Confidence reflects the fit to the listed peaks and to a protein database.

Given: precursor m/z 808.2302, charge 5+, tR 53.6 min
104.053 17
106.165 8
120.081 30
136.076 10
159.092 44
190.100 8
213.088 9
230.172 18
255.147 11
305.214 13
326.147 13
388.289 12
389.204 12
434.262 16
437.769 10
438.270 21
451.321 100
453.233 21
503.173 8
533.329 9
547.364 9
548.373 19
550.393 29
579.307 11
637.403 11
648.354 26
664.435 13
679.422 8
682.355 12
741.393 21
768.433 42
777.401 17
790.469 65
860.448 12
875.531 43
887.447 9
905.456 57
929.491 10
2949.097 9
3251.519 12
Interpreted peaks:
* 451.321 = y1 +K(tmtpro)
* 550.393 = y2 +V
* 664.435 = y3 +N
* 875.531 = y5 +PN
* 438.270 = y5++
* 434.262 = b1 +(tmtpro)-E
* 533.329 = b2 +V
* 648.354 = b3 +D
* 777.401 = b4 +E
* 905.456 = b5 +Q
* 887.447 = b5-H2O
* 326.147 = PNN internal
* 104.053 = immonium M
* 120.081 = immonium F
* 136.076 = immonium Y
* 159.092 = immonium W
* 305.214 = intact tag
Putative IDs: {"(tmtpro)-EVDEQMLNVQNK(tmtpro)NSSYFVEWIPNNVK(tmtpro)": "strong"}
Mass error: -1.0 ppm
Matched intensity: 56%
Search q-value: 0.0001
Measured neutral mass: 4036.115 Da

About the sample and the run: Taxon: Mus musculus. Sample details: material: medial prefrontal cortex. Protein cleavage by trypsin. The mass spectrometer was Orbitrap Fusion Lumos.